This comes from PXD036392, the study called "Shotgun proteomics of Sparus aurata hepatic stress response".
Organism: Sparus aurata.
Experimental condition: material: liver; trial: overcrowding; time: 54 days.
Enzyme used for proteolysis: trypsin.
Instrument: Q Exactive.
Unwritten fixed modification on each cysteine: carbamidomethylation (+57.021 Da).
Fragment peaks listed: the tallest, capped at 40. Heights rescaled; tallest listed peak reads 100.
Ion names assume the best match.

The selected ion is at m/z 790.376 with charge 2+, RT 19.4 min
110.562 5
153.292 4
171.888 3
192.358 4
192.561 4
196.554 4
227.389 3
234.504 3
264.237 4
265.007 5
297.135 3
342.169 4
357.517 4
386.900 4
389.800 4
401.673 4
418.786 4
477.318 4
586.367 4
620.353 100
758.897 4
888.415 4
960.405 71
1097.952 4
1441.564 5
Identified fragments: 620.353 = y6+, 960.405 = b10+
Candidate: SAAESEGGRDPPPGPR, 60%